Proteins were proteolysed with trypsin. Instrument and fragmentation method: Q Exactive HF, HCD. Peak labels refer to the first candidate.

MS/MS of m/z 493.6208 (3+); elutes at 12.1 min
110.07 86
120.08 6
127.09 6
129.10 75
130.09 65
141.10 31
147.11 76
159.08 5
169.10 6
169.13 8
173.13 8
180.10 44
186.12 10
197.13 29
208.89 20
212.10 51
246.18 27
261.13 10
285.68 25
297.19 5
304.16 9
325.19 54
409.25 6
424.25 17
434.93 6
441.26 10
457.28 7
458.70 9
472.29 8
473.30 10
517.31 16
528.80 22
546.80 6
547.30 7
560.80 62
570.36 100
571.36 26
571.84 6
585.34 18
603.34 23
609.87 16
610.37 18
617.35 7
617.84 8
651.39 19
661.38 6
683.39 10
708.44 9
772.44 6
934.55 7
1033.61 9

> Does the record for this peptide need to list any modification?
Yes, the peptide is modified: oxidation on M2 and carbamidomethylation on K3.

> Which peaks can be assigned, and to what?
mz,ion
147.11,y(1) +K
246.18,y(2) +V
570.36,y(5) +PNI
285.68,y(5)(2+)
934.55,y(8) +LNH
1033.61,y(9) +V
517.31,y(9)(2+)
609.87,y(10)(2+) +K[+57.0215]
683.39,y(11)(2+) +M[+15.9949]
261.13,b(2) +IM[+15.9949]
772.44,b(6)
560.80,b(9)(2+) +HPN
617.35,b(10)(2+) +I
129.10,y(1)-18
130.09,y(1)-17
651.39,y(11)-64(2+)
197.13,b(2)-64
708.44,b(6)-64
472.29,prec-64(3+)
212.10,internal PN
325.19,internal PNI
424.25,internal PNIV
110.07,H immonium
610.37,y(10)(2+) iso1
617.84,b(10)(2+) iso1

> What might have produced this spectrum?
IM[+15.9949]K[+57.0215]VLNHPNIVK (90%)

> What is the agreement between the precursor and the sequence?
The mass error is -2.3 ppm, as the calculated m/z is 493.6219.

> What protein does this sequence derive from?
Serine/threonine-protein kinase MARK2 (MARK2, Q7KZI7), residues 103 to 114.

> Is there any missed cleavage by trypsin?
None present.